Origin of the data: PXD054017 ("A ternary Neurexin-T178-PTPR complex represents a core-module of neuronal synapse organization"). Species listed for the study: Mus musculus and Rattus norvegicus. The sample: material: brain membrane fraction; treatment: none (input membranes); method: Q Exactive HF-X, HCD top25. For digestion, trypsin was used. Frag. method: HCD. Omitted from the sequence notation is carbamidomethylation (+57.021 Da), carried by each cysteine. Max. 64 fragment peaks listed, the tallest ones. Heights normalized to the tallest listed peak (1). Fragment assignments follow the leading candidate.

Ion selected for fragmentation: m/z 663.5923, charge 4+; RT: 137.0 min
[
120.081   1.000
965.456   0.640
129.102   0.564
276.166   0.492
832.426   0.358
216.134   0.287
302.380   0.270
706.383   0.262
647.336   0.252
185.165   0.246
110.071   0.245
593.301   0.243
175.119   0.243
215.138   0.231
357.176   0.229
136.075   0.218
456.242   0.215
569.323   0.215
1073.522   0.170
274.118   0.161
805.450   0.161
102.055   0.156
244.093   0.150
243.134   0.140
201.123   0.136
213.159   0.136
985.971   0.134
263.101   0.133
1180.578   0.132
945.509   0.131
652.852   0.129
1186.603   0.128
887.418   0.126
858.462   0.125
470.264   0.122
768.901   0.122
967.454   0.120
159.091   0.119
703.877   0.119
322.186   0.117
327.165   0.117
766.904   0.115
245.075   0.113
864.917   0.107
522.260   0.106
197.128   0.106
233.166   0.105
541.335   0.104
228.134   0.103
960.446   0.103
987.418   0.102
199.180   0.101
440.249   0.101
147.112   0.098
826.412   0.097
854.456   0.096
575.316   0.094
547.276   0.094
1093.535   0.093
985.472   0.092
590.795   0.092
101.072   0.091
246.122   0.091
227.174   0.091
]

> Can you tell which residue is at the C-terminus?
Lysine, i.e. K.

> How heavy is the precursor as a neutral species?
2650.340 Da, from (m/z − 1.00728) × 4.

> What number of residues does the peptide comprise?
A total of 23 residues.

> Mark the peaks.
147.112 (y1 +K), 965.456 (y8), 1093.535 (y9 +K), 547.276 (y9(2+)), 1180.578 (y10 +S), 590.795 (y10(2+)), 647.336 (y11(2+) +L), 703.877 (y12(2+) +L), 985.472 (y17(2+)), 213.159 (b2 +VL), 456.242 (b4 +NE), 569.323 (b5 +L), 854.456 (b8 +IGD), 129.102 (y1-18), 185.165 (a2), 541.335 (a5), 357.176 (internal-LNE), 470.264 (internal-LNEL), 102.055 (immonium E), 120.081 (immonium F), 136.075 (immonium Y), 985.971 (y17(2+)+i)

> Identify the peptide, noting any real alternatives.
VLNELIGDFDELLSKPDYNSIEK
Estimated probability: 0.99
Another precursor seems to contribute: YTSALTHDAILVIAEAFR, 3+, precursor 664.36. Ions: 175.119 (y1), 322.186 (y2), 522.260 (y4), 593.301 (y5), 706.383 (y6), 805.450 (y7), 960.446 (b9), 1073.522 (b10), 1186.603 (b11)